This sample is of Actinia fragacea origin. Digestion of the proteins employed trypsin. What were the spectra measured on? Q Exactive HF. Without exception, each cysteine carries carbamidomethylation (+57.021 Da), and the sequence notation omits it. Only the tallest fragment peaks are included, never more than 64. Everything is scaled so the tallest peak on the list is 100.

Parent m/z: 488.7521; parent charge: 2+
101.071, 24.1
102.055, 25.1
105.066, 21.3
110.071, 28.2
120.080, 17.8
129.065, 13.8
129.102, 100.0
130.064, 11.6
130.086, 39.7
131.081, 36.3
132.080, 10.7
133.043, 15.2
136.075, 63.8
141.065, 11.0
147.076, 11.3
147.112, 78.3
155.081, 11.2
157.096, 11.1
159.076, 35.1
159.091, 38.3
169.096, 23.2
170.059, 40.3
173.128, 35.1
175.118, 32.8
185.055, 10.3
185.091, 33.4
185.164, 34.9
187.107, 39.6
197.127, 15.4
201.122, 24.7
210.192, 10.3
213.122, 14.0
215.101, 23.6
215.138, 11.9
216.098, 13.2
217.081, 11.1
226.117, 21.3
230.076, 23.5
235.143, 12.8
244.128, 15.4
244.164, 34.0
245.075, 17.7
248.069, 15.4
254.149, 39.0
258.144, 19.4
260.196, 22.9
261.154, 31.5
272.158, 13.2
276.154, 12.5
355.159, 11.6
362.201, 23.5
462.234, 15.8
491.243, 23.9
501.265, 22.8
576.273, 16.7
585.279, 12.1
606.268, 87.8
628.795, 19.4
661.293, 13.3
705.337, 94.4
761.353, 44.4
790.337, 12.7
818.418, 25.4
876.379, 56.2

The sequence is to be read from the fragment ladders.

At charge 2+, a precursor m/z of 488.7521 gives a neutral mass of 975.490 Da.

y fragments, read from the C-terminus, starting with one water and one proton (19.018):
y1 147.112: +128.094 = K
y2 261.154: +114.042 = N
y3 362.201: +101.047 = T
y4 491.243: +129.042 = E
y5 606.268: +115.025 = D
y6 705.337: +99.069 = V
y7 818.418: +113.081 = L/I
Last y ion to whole peptide (MH+): 158.08 = a gap that could be A + S, or G + T

For the b series, read from the N-terminus and start from a proton (1.007):
b2 159.076: +158.069 = a gap that could be A + S, or G + T
b3 272.158: +113.082 = L/I

So far the sequence reads {158.069}LVDETNK, with masses in place of the unread parts. I and L are not distinguished.

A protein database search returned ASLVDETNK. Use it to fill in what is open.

AS weighs 158.069, for the gap of 158.069.
The peptide's calculated mass is 975.487 Da.

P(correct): 0.99
Fragment assignments:
y1 +K	147.11
y2 +N	261.15
y3 +T	362.20
y4 +E	491.24
y5 +D	606.27
y6 +V	705.34
y7 +L	818.42
b2 +AS	159.08
b3 +L	272.16
y1-H2O	129.10
y1-NH3	130.09
y2-NH3	244.13
b2-H2O	141.07
b3-H2O	254.15
a2	131.08
a3	244.16
imm E	102.06